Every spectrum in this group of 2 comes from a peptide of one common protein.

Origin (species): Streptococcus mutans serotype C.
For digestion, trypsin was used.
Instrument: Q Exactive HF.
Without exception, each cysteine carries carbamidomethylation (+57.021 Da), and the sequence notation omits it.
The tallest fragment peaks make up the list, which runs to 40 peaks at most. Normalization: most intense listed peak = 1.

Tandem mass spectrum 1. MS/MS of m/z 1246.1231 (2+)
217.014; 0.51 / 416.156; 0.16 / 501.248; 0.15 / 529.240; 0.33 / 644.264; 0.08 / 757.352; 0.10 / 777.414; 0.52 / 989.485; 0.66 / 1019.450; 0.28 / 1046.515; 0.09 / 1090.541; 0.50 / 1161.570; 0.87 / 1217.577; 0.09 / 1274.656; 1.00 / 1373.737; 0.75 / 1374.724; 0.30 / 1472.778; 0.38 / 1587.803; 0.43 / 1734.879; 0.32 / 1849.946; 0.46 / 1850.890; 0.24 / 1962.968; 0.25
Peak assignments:
internal-N[+0.9840]GGW 416.16
a5 501.25
b5 529.24
b7 757.35
y7 777.41
y9 989.49
b9 1019.45
y10 1090.54
y11 1161.57
b11 1217.58
y12 1274.66
y13 1373.74
y14 1472.78
y15 1587.80
y16 1734.88
y17 1849.95
y18 1962.97
Match: IN[+0.9840]GGWLDFDVVIATPDMMAIVGR
Estimated probability: 90%
Could also be: none

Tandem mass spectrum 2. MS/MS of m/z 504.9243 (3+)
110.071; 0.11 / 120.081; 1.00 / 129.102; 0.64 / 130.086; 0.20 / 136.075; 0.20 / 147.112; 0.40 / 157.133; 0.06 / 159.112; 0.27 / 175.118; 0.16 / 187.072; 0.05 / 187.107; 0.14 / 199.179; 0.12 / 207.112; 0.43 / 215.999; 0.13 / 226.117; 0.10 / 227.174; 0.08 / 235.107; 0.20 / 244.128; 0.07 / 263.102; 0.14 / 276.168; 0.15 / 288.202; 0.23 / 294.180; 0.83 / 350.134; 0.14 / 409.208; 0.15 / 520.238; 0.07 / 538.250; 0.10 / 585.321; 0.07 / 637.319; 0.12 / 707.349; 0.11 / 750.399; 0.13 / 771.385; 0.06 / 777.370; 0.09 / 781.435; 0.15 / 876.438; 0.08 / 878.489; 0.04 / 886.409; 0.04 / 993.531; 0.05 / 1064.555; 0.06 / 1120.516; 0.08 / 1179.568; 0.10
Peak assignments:
Imm-F 120.08
y1-H2O 129.10
y1-NH3 130.09
y1 147.11
a2 159.11
internal-DA 187.07
b2 187.11
internal-SF-CO 207.11
internal-SF 235.11
internal-DK 244.13
internal-FD 263.10
y2-H2O 276.17
y2 294.18
internal-SFD 350.13
y3 409.21
b5 520.24
y4 538.25
y5 637.32
y12(2+) 707.35
y6 750.40
b8 876.44
y7 878.49
y8 993.53
y9 1064.56
y10 1179.57
Match: VSFDADKLVEN[+0.9840]FK
Estimated probability: 99%
Could also be: none

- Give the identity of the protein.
  Large ribosomal subunit protein uL1 (rplA, Q8DSY0).

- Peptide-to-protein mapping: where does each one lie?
  INGGWLDFDVVIATPDMMAIVGR (104-126), VSFDADKLVENFK (178-190).

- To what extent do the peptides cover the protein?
  The covered part amounts to 36 of 229 residues (16%).